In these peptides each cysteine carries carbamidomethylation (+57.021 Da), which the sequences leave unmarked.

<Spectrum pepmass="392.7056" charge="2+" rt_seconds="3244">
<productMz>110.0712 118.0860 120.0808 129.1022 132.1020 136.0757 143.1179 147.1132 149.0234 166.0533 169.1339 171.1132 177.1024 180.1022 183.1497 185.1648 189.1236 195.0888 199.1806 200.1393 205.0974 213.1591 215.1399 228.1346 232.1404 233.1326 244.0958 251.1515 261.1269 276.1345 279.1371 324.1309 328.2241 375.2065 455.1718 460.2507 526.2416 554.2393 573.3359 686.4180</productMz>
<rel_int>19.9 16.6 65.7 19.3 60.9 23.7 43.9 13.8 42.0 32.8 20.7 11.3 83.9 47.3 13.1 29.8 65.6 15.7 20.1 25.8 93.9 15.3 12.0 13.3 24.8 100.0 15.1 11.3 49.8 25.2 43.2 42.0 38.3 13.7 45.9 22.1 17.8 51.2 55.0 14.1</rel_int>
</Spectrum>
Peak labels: 132.1020 [y1]; 195.0888 [b2]; 324.1309 [b3]; 455.1718 [b4]; 554.2393 [b5]; 213.1591 [y2-H2O]; 526.2416 [a5]; 110.0712 [immonium H]
What it could be:
* GHEMVVL 0.95
Modifications: none
Elemental formula: C34H57N9O10S
Calculated monoisotopic mass: 783.3949 Da
Error: +2.2 ppm
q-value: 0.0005
Precursor neutral mass: 783.397 Da
Termini: one end was not made by the enzyme

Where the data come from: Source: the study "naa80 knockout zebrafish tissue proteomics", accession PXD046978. The material is from Danio rerio. Recorded for this sample: material: gut; genotype: wild type. Protein digestion was performed with trypsin. Spectra were recorded on Orbitrap Exploris 480 using HCD fragmentation.